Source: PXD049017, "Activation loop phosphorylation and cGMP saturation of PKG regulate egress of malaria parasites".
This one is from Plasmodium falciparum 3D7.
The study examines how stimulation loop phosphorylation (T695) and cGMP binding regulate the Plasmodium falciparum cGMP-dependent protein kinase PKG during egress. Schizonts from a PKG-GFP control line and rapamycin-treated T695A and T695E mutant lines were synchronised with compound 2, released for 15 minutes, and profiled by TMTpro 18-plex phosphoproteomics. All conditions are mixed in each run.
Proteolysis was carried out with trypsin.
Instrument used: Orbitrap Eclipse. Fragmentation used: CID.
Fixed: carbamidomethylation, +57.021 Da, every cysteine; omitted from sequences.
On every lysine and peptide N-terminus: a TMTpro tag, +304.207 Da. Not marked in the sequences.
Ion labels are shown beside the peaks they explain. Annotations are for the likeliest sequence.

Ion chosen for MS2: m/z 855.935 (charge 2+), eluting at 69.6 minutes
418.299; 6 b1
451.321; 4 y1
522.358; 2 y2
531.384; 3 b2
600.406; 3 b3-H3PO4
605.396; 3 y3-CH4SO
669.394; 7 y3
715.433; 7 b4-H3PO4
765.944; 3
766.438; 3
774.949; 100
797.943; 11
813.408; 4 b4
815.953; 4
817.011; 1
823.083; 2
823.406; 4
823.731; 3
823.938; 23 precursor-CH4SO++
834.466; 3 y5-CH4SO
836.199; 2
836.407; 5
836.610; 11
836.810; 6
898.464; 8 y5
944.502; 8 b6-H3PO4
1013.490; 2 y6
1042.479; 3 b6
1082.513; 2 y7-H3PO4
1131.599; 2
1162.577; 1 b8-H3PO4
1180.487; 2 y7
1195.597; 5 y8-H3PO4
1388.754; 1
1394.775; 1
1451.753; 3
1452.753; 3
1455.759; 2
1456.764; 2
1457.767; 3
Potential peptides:
  LIS(ph)DNDM(ox)AK, firm
Modifications: phosphorylation on S3 and oxidation on M7
Explained intensity: 36%
Bonds covered: 7 of 8
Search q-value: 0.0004
From protein: Uncharacterized protein (PF3D7_0416900, C0H4A9)
Residues: 1600-1608
Organism: Plasmodium falciparum
Precursor neutral mass: 1709.855 Da
Order not fixed by the main ion series: N5-D6